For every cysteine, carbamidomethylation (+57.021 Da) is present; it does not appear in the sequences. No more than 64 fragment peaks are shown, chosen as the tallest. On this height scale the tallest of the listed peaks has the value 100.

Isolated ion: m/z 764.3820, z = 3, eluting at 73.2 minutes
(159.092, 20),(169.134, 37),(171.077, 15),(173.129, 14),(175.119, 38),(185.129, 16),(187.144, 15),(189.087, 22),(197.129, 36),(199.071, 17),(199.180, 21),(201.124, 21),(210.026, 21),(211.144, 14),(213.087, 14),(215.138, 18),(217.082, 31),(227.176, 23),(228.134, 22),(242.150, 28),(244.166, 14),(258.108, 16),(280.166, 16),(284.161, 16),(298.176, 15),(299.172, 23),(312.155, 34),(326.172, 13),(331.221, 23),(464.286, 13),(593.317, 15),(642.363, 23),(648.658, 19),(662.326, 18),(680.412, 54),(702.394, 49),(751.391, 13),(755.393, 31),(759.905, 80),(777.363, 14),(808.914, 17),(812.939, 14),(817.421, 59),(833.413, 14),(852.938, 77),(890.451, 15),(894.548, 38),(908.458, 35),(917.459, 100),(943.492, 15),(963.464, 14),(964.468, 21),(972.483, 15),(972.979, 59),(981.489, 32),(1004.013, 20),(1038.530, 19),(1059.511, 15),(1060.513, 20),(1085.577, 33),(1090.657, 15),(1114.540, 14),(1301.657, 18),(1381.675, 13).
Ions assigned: 175.119 -> y1, 331.221 -> y2, 593.317 -> y4, 702.394 -> y11^2+, 759.905 -> y12^2+, 817.421 -> y13^2+, 852.938 -> y14^2+, 917.459 -> y15^2+, 981.489 -> y16^2+, 217.082 -> b2, 751.391 -> y12-NH3^2+, 808.914 -> y13-NH3^2+, 908.458 -> y15-H2O^2+, 972.483 -> y16-H2O^2+, 972.979 -> y16-NH3^2+, 199.071 -> b2-H2O, 312.155 -> b3-H2O, 189.087 -> a2, 187.144 -> internal TL-CO, 197.129 -> internal TL-H2O, 199.180 -> internal IL-CO, 215.138 -> internal TL, 227.176 -> internal IL, 228.134 -> internal LN, 242.150 -> internal LQ, 258.108 -> internal QE
Call: DTLQEAN[+0.9840]DILNNLKDFDRR
Conf.: confident
Lower-ranked matches: none
Mods: deamidation on N7
Theoretical neutral mass: 2290.1190 Da
Precursor error: +2.3 ppm
Matched intensity: 55%
Bond coverage: 10 of 18
Protein: Laminin subunit gamma-1 (LAMC1, P11047)
Protein positions: 1358-1376
Neutral mass: 2290.124 Da

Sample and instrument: Material from Homo sapiens was analysed. Recorded for this sample: material: lung tissue; clinical group: adjacent non-malignant lung tissue; method: nanoLC-MS/MS, Q Exactive Plus, data-dependent, label-free. Peptides were generated by digestion with trypsin. The method of fragmentation was HCD.